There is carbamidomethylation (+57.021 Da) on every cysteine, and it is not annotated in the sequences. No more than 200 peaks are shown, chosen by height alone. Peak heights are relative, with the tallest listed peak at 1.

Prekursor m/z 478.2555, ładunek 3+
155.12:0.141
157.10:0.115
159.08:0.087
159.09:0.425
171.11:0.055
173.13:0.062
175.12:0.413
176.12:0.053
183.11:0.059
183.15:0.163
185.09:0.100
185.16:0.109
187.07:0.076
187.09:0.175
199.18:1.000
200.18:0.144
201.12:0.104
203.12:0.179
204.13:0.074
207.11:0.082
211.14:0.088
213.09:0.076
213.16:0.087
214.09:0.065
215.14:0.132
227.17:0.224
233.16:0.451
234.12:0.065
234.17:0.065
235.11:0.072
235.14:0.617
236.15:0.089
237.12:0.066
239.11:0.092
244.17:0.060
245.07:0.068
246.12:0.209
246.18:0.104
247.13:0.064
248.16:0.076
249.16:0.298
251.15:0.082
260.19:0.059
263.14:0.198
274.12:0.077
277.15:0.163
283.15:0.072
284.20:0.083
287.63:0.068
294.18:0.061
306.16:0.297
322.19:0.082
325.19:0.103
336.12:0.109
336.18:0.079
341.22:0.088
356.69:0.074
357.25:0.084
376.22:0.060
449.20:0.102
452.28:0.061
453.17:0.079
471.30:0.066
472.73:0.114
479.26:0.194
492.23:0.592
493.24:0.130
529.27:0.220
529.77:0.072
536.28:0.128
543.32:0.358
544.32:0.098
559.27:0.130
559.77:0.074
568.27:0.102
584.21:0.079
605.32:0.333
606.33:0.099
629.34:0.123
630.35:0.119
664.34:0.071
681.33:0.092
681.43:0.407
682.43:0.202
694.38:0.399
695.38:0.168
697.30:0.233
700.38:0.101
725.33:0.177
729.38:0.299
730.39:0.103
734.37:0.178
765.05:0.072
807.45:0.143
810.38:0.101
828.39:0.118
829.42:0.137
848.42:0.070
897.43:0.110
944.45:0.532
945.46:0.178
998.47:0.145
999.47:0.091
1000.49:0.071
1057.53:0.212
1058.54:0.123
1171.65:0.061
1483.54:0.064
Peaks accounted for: y2 +TK at 248.16; y5 +HML at 629.34; y6 +A at 700.38; y7 +E at 829.42; y8 +D at 944.45; y8^2 at 472.73; y9 +I at 1057.53; y9^2 at 529.27; b2 +VY at 263.14; b3 +I at 376.22; b4-H2O at 471.30; a2 at 235.14; a2 isotope at 236.15; y8 isotope at 945.46; y9 isotope at 1058.54
Best candidate: VYIIDEAHMLTK [99%]
PTMs: none; Calculated mass: 1431.7432 Da; Precursor mass error: +1.0 ppm; Explained intensity: 17%; From protein: DNA polymerase III subunit gamma/tau (dnaX, O67707); Position in protein: 122-133
Looks chimeric with: SPIHTYELWMR/3 at m/z 478.24, with y1 at 175.12; b2 at 185.09; y2 at 306.16; y3 at 492.23; b5 at 536.28; y4 at 605.32; y6 at 897.43; y7 at 998.47

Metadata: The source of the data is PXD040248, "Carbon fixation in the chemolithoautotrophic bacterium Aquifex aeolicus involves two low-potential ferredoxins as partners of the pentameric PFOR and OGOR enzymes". The sample originates from Aquifex aeolicus. Shotgun proteomic profiling of the chemolithoautotrophic hyperthermophile Aquifex aeolicus grown on hydrogen, thiosulfate and CO2, to check which carbon fixation enzymes (reverse TCA cycle, putative Wood-Ljungdahl-like pathway) are produced. These two runs are duplicate total-protein extracts prepared with the S-Trap method; there is no experimental contrast. Conditions of this sample: strain: VF5; material: cells; medium: SME mineral medium with thiosulfate under H2/CO2; time: late exponential phase; extract: total protein extract (5% SDS), S-Trap digestion. The protease here was trypsin. Instrument and fragmentation method: Q Exactive, HCD.